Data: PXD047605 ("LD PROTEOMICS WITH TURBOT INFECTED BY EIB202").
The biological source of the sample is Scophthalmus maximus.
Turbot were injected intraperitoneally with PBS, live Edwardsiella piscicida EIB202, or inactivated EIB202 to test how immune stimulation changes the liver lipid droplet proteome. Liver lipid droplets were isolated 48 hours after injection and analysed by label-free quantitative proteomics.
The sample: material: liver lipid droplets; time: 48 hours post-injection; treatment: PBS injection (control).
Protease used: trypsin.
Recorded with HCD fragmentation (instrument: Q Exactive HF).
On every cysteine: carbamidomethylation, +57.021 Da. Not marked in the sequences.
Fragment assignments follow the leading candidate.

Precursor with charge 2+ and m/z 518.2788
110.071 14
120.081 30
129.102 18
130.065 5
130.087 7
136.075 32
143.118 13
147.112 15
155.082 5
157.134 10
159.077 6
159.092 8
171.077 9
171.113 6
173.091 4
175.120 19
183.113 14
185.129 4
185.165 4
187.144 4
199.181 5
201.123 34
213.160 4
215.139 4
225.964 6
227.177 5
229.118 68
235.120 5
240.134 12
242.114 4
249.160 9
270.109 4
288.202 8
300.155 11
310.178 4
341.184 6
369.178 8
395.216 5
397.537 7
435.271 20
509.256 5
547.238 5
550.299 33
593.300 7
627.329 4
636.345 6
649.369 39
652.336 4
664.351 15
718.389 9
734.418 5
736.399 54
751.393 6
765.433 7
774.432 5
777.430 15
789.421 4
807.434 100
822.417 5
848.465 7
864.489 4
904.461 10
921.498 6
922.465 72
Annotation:
ion	m/z
immonium F	120.081
int. AS	159.077
y1	175.120
a2	201.123
b2	229.118
y2	288.202
b3	300.155
b4-H2O	369.178
y7-H2O^2+	395.216
y3	435.271
y4	550.299
y5	649.369
y6-H2O	718.389
y6	736.399
y7-H2O	789.421
y7	807.434
y8-H2O	904.461
y8	922.465
Putative peptide: LDASVDFLR
Estimated confidence: 99%
Modified residues: none
Elemental formula: C46H74N12O15
Precursor mass error: +3.3 ppm
Share of listed intensity explained: 60%
Observed mass: 1034.543 Da